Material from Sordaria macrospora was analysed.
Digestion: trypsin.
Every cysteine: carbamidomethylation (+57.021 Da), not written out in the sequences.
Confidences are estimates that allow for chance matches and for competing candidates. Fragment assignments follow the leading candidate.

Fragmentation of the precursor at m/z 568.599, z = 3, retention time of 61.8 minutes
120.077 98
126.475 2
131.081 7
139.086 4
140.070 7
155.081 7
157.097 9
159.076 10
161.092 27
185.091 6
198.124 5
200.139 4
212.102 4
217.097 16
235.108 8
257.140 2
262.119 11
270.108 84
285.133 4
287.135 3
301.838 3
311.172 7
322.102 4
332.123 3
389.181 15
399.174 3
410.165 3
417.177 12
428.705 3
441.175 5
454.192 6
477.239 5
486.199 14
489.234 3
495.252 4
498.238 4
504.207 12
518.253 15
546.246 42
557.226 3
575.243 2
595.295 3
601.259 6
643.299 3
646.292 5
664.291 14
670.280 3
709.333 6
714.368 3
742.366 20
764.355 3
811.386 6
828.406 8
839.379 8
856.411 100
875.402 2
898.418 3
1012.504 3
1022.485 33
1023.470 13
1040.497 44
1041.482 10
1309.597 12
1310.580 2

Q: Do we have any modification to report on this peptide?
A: No, nothing to report.

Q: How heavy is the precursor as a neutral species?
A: Taking the proton mass 1.00728 off the m/z and then multiplying by 3 gives 1702.775 Da.

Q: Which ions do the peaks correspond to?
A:
161.092	y2 +AA
664.291	y7
262.119	b2 +FN
546.246	b4 +FH
643.299	b5 +P
742.366	b6 +V
856.411	b7 +N
428.705	b7++
477.239	b8++ +P
1040.497	b9 +S
1309.597	b12 +PGD
839.379	b7-NH3
1022.485	b9-H2O
1023.470	b9-NH3
518.253	a4
714.368	a6
1012.504	a9
131.081	internal-SA-CO
155.081	internal-PG
157.097	internal-PS-CO
159.076	internal-SA
185.091	internal-PS
212.102	internal-NP
217.097	internal-FS-H2O
235.108	internal-FS
257.140	internal-FH-CO
270.108	internal-PGD
285.133	internal-FH
311.172	internal-PVN
417.177	internal-PGDF
454.192	internal-PSPGD
504.207	internal-PGDFS
575.243	internal-PGDFSA
601.259	internal-PSPGDF

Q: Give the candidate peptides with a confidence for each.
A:
* FNFHPVNPSPGDFSAA (very high)

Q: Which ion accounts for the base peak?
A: Assignment for m/z 856.411: b7, i.e. the first 7 residues (FNFHPVN), charge 1+.

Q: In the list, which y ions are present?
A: y2 and y7.